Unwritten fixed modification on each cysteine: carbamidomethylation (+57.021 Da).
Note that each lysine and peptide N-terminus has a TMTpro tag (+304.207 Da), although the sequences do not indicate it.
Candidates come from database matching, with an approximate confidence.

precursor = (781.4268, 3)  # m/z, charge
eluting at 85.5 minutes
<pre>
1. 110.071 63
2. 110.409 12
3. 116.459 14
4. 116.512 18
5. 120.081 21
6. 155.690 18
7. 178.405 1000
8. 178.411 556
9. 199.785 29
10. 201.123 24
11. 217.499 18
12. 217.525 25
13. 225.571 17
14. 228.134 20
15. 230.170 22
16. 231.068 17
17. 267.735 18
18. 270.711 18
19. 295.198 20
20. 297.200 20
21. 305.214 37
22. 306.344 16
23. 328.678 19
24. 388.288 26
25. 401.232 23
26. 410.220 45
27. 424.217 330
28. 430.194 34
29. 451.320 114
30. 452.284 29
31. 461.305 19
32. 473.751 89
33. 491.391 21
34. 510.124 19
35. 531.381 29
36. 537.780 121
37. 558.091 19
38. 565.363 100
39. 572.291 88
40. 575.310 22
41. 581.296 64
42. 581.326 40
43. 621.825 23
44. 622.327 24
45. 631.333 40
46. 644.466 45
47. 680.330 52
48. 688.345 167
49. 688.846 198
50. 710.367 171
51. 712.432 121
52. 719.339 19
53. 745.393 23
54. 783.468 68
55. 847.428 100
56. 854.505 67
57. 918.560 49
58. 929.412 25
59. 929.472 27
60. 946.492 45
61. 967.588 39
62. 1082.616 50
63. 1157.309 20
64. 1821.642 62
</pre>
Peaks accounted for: 451.320 (y(1)), 565.363 (y(2)), 712.432 (y(3)), 783.468 (y(4)), 854.505 (y(5)), 967.588 (y(6)), 1082.616 (y(7)), 452.284 (b(1)), 581.326 (b(2)), 710.367 (b(3)), 847.428 (b(4)), 424.217 (b(4)++), 946.492 (b(5)), 473.751 (b(5)++), 537.780 (b(6)++), 581.296 (b(7)++), 688.345 (b(9)++), 572.291 (b(7)-H2O++), 621.825 (b(8)-H2O++), 228.134 (int. VQ), 430.194 (int. QSVD), 110.071 (imm H), 120.081 (imm F), 305.214 (whole tag), 622.327 (b(8)-H2O++ iso1), 688.846 (b(9)++ iso1)
ID: FEEHVQSVDIAAFNK (firm)
Mass error: +1.0 ppm | Intensity explained: 47% | Bond coverage: 14 of 14 | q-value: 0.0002 | From protein: Elongation factor 1-delta (EEF1D, P29692) | Residues: 266-280 | Species: Homo sapiens | Observed mass: 2341.259 Da | Order taken from the database: none

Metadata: Material from Homo sapiens was analysed. The protease used was trypsin. Instrument used: Orbitrap Fusion Lumos. Fragmentation used: HCD.